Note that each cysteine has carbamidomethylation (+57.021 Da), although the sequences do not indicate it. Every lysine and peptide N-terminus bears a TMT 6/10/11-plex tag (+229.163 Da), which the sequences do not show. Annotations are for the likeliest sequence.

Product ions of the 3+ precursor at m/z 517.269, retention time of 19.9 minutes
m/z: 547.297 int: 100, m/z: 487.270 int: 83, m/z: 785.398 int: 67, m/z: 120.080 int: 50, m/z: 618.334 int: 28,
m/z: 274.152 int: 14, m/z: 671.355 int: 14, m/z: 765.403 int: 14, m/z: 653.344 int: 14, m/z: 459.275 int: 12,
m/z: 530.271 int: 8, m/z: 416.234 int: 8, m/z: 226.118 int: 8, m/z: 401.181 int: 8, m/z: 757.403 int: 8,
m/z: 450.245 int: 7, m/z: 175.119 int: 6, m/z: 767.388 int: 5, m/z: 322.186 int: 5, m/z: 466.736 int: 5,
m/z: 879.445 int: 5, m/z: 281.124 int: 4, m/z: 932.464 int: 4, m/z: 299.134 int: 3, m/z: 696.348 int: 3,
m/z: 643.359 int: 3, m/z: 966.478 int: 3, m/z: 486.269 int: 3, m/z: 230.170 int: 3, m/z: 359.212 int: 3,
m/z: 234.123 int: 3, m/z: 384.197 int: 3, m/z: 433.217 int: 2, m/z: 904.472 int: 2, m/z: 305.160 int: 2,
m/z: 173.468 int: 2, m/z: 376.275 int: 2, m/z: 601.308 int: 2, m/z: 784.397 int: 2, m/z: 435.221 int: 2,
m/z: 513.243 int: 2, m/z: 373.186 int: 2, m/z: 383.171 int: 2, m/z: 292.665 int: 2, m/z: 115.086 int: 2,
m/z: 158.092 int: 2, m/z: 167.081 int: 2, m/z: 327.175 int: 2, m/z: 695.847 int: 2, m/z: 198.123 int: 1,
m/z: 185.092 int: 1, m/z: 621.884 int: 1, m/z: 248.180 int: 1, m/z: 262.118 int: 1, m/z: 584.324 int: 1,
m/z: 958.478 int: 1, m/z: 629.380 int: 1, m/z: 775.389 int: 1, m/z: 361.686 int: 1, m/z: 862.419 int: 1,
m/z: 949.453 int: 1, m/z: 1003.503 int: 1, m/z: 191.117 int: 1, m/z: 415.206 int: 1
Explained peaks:
y1+ +R	175.119
y2+ +F	322.186
y3+ +Q	450.245
y4+ +P	547.297
y4++	274.152
y5+ +A	618.334
y6+ +F	765.403
y7+ +N	879.445
y8+ +S	966.478
b1+ +E	359.212
b2+ +G	416.234
b3+ +A	487.270
b4+ +P	584.324
b5+ +S	671.355
b6+ +N	785.398
b7+ +F	932.464
b8+ +A	1003.503
y1-NH3+	158.092
y2-NH3+	305.160
y3-NH3+	433.217
y4-NH3+	530.271
y5-NH3+	601.308
y7-NH3+	862.419
y8-NH3+	949.453
b5-H2O+	653.344
b6-H2O+	767.388
a3+	459.275
a5+	643.359
a6+	757.403
a7+	904.472
PS-H2O internal	167.081
PS internal	185.092
PQ-CO internal	198.123
PQ internal	226.118
NF-CO internal	234.123
NF internal	262.118
PSN-H2O internal	281.124
PSN internal	299.134
PQF internal	373.186
immonium F	120.080
cleaved tag	230.170
Leading candidate: EGAPSNFAPQFR
Match probability: 99%
Molecular formula: C67[13C]4H105N18[15N]O20 | Share of listed intensity explained: 91% | Backbone bonds with an ion: 11 of 11 | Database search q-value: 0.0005 | From protein: 40S ribosomal protein s10-like protein (CTHT_0002610, G0RZD8) | Position in protein: 135-146 | Neutral mass: 1548.785 Da | Residues the ladder does not order: none

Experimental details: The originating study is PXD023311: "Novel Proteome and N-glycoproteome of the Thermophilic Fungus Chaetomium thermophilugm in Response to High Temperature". The sample was sourced from Thermochaetoides thermophila. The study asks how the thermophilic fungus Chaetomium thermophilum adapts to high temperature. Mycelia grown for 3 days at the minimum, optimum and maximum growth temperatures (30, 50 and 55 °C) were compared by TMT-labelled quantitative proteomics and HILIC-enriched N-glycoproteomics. Sample details: strain: CGMCC 3.17990; material: mycelium; medium: CCM medium; time: 3 days growth; temperature: 30, 50 and 55 °C mixed in one TMT set; fraction: 5. The proteins were cleaved with trypsin. The fragmentation method was HCD, and the measurements were made on Q Exactive Plus.